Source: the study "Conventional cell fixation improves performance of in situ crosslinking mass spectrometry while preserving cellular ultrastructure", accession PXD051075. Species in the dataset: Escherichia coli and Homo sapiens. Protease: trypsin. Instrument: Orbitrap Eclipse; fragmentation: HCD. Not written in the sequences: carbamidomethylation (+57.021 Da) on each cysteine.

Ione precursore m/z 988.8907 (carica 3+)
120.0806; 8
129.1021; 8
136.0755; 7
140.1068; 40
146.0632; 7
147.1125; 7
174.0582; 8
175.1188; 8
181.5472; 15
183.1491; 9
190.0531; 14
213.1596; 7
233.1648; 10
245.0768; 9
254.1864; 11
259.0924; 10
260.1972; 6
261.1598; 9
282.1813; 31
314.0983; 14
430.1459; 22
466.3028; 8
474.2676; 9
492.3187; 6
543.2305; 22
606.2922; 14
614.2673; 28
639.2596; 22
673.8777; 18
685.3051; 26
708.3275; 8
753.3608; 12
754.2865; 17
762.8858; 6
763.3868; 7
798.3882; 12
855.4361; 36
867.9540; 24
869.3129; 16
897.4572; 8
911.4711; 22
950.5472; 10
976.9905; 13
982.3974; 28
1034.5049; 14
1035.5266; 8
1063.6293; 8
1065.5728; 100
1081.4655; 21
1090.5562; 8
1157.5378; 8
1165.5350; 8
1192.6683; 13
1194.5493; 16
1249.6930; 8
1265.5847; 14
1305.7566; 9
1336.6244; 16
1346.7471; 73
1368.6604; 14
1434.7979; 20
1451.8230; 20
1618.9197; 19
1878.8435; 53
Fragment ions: 175.1188 y1 +R; 855.4361 y7; 1065.5728 y9 +PI; 1249.6930 y10 +K[Propionyl]; 1346.7471 y11 +P; 673.8777 y11^2; 261.1598 b2 +IF; 950.5472 b8; 1063.6293 b9 +I; 1192.6683 b10 +E; 1305.7566 b11 +L; 1434.7979 b12 +E; 1618.9197 b13 +K[Propionyl]; 233.1648 a2; 466.3028 K[Propionyl]PK[Propionyl] internal; 492.3187 PK[Propionyl]PI internal; 120.0806 Imm-F; 136.0755 Imm-Y
Ranked matches:
- IFTPLLHQIELEK[Propionyl]PK[Propionyl]PIPYIYGSR 40%
Observed mass: 2963.650 Da